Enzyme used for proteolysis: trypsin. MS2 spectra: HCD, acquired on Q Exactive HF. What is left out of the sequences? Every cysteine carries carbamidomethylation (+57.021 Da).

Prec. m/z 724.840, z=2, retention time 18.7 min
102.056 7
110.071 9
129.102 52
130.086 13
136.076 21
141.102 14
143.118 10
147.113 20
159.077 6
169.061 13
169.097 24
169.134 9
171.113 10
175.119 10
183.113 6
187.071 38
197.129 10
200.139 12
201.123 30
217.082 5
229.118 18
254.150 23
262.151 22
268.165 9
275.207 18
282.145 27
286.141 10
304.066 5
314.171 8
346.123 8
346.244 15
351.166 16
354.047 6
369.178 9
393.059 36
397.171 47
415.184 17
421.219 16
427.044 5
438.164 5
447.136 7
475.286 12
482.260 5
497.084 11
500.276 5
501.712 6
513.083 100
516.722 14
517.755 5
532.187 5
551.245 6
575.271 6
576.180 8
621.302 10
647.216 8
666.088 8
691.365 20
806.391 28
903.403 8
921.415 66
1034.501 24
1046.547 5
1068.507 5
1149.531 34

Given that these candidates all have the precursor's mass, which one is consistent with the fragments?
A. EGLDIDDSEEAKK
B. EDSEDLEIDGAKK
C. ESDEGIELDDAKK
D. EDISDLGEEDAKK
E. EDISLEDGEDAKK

A: EGLDIDDSEEAKK. The number of matched b and y ions is 13 for A, 4 for B, 4 for C, 3 for D and 3 for E.

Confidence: high, 99%
Peak assignments: y8 (921.415), y1-H2O (129.102), b4-H2O (397.171), b2 (187.071), y10 (1149.531), internal LD-CO (201.123), y7 (806.391), b3-H2O (282.145), y9 (1034.501), y1 (147.113), y6 (691.365), y2 (275.207), internal LD (229.118), b4 (415.184), y3 (346.244), b2-H2O (169.061), y1-NH3 (130.086), y4 (475.286), internal AK (200.139), internal GL (171.113), internal GL-CO (143.118), internal GLD (286.141), internal SEE (346.123), y8-H2O (903.403), internal DDSE (447.136), a1 (102.056), a2 (159.077), y10++ (575.271), y9++ (517.755), internal SE (217.082)